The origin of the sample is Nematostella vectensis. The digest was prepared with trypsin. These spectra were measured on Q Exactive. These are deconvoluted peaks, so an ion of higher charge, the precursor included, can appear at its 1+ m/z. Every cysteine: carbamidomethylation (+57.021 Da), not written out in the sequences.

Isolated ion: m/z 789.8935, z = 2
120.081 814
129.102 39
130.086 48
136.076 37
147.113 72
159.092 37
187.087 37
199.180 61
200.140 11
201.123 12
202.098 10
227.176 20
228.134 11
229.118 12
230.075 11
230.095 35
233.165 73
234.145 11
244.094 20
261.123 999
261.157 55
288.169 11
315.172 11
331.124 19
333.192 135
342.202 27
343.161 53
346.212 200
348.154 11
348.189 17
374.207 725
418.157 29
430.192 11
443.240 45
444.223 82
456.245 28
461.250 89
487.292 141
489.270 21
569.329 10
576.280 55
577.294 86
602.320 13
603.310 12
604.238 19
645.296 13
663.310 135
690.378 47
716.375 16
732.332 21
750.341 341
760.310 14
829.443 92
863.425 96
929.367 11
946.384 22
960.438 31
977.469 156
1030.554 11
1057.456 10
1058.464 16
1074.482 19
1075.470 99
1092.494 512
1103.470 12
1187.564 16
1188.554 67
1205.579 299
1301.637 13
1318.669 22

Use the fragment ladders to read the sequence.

The neutral mass of the precursor (m/z 789.8935, 2+) is 1577.772 Da.

We read the y series from the C-terminus, starting from water plus a proton (19.018):
y1 147.113: +128.095 = K
y2 333.192: +186.079 = W
y3 461.250: +128.058 = Q
y4 576.280: +115.030 = D
y5 663.310: +87.030 = S
y6 750.341: +87.031 = S
y7 863.425: +113.084 = L/I
y8 977.469: +114.044 = N
y9 1092.494: +115.025 = D
y10 1205.579: +113.085 = L/I
y11 1318.669: +113.090 = L/I
The last y ion falls 260.11 short of MH+, which corresponds to a gap that fits L/I + M(+15.99), or P + Y (order open)

From a start of one proton (1.007), the b ions read from the N-terminal end:
b2 261.123: +260.116 = a gap that fits L/I + M(+15.99), or P + Y (order open)
b3 374.207: +113.084 = L/I
b4 487.292: +113.085 = L/I
b5 602.320: +115.028 = D
b7 829.443: +227.123 = a gap that fits A + R, or L/I + N, or Q + V (order open)

These singly charged ions give only part of the sequence: {260.116}LLDNLSSDQWK. Leu and Ile weigh the same, so both are written L.

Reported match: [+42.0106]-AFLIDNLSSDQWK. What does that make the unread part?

[+42.0106]-AF weighs 260.116, for the gap of 260.116.
Whole peptide: calculated 1577.773 Da, measured 1577.772.

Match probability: 0.99
Peak identities:
147.113: y1+
333.192: y2+
461.250: y3+
576.280: y4+
663.310: y5+
750.341: y6+
863.425: y7+
977.469: y8+
1092.494: y9+
1205.579: y10+
1318.669: y11+
261.123: b2+
374.207: b3+
487.292: b4+
602.320: b5+
829.443: b7+
129.102: y1-H2O+
130.086: y1-NH3+
443.240: y3-H2O+
444.223: y3-NH3+
645.296: y5-H2O+
732.332: y6-H2O+
960.438: y8-NH3+
1074.482: y9-H2O+
1075.470: y9-NH3+
1187.564: y10-H2O+
1188.554: y10-NH3+
1301.637: y11-NH3+
346.212: a3+
199.180: int. LI-CO
200.140: int. NL-CO
201.123: int. LS
227.176: int. LI
228.134: int. NL
229.118: int. ID
230.075: int. DN
233.165: int. FL-CO
244.094: int. DQ
261.157: int. FL
331.124: int. SDQ
342.202: int. LID
343.161: int. IDN
418.157: int. SSDQ
430.192: int. DNLS
456.245: int. LIDN
489.270: int. FLID
120.081: immonium F
159.092: immonium W